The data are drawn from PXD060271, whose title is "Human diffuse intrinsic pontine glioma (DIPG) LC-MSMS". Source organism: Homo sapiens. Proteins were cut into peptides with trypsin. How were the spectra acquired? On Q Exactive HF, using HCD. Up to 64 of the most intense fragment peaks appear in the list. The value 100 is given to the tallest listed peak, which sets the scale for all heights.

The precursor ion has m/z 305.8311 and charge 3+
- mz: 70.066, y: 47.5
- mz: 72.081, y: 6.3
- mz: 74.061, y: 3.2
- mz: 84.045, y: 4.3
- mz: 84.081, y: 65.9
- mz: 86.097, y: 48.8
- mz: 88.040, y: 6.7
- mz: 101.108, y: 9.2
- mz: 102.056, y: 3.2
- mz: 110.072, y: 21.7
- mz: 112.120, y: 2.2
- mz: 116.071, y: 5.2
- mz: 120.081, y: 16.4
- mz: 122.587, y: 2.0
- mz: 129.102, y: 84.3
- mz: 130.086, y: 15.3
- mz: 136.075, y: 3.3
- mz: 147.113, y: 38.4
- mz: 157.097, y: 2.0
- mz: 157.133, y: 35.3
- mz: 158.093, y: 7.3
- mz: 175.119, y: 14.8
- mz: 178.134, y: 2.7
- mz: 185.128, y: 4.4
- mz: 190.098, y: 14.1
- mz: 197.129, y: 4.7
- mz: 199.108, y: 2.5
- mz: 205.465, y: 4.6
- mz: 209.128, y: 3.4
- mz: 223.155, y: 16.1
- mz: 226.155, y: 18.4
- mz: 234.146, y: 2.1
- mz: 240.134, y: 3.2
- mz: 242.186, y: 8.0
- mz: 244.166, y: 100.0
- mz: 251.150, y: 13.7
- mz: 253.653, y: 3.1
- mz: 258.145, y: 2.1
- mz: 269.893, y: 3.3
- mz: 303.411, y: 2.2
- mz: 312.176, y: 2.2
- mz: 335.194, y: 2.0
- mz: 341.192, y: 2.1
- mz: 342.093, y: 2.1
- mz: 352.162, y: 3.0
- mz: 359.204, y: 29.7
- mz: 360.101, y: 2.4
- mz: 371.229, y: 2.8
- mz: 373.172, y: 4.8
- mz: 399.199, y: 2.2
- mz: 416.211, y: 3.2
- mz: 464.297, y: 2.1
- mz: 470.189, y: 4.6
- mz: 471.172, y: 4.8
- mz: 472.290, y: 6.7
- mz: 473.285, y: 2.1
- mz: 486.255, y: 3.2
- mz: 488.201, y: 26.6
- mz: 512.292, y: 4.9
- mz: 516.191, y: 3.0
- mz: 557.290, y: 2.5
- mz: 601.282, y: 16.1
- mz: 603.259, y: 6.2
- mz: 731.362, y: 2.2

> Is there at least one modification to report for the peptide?
No reportable modification.

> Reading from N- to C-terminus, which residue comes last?
K, that is, lysine.

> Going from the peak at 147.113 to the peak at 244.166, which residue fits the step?
gap=97.053; residue=proline (P); residue mass=97.053

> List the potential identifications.
#1 ALKEDDPK, probability 95%

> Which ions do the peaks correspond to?
70.066 (immonium P), 74.061 (y1++), 84.045 (immonium E-H2O), 84.081 (immonium K-NH3), 86.097 (immonium L/I), 88.040 (immonium D), 101.108 (immonium K), 102.056 (immonium E), 122.587 (y2++), 129.102 (y1-H2O+), 130.086 (y1-NH3+), 147.113 (y1+), 157.133 (a2+), 185.128 (b2+), 226.155 (y2-H2O+), 244.166 (y2+), 342.093 (int EDD-H2O), 360.101 (int EDD), 371.229 (int LKE), 373.172 (int KED), 486.255 (int LKED), 488.201 (int KEDD), 557.290 (b5+), 603.259 (y5+), 731.362 (y6+)

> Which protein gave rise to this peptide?
COP9 signalosome complex subunit 2 (COPS2, P61201), residues 41 to 48.

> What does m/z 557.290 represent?
That's b5+ at m/z 557.290, in other words the first 5 residues (ALKED), charge 1+.

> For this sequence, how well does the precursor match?
From the calculated m/z, 305.8309, an error of +0.6 ppm follows.